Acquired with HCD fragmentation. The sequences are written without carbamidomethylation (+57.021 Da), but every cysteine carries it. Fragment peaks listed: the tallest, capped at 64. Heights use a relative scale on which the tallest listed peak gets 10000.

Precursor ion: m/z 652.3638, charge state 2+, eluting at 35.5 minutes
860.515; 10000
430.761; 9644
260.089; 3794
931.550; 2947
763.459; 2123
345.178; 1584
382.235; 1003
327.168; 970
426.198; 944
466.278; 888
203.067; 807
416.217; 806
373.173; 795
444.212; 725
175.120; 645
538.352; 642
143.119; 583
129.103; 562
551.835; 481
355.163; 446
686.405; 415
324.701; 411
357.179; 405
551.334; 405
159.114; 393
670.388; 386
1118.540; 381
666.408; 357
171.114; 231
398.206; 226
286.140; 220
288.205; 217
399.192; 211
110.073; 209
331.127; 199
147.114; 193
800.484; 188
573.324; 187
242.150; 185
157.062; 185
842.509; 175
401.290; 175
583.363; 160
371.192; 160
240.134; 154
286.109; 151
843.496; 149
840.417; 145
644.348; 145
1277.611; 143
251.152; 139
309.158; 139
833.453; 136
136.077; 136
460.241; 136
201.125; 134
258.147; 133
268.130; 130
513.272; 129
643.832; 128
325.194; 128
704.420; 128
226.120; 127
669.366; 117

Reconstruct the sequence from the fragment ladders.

Since the precursor at m/z 652.3638 has charge 2+, its neutral mass is 1302.713 Da.

Starting from water plus a proton (19.018), the y series reads from the C-terminus:
y1 175.120: +156.102 = R
y2 288.205: +113.085 = L/I
y3 401.290: +113.085 = L/I
y4 538.352: +137.062 = H
y5 666.408: +128.056 = Q
y6 763.459: +97.051 = P
y7 860.515: +97.056 = P
y8 931.550: +71.035 = A
Difference between MH+ and the last y ion: 372.17 = possibly W + W

b ions in order from the N-terminus, measured from a proton (1.007):
b2 203.067: +202.060 = tentatively A + M, or D + S, order unknown
b3 260.089: +57.022 = G
b4 373.173: +113.084 = L/I
b5 444.212: +71.039 = A

These steps get as far as [gap 202.060]GLAPPQHLLR, leaving the gaps open. Any L could be I.

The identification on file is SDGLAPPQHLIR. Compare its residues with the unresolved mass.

202.060: SD, 202.059 by calculation
Whole peptide: calculated 1302.704 Da, measured 1302.713.

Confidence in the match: confident, 99%
Peak annotations: 110.07 imm. H, 143.12 internal GL-CO, 171.11 internal GL, 175.12 y1, 203.07 b2, 226.12 internal PQ, 242.15 internal GLA, 251.15 internal HL, 260.09 b3, 286.14 internal DGL, 288.21 y2, 345.18 a4, 355.16 b4-H2O, 357.18 internal DGLA, 373.17 b4, 382.24 y6++, 401.29 y3, 416.22 a5, 426.20 b5-H2O, 430.76 y7++, 444.21 b5, 466.28 y8++, 538.35 y4, 551.33 y10++, 551.84 y10++ M+1, 666.41 y5, 686.41 internal PPQHLI, 763.46 y6, 843.50 y7-NH3, 860.52 y7, 931.55 y8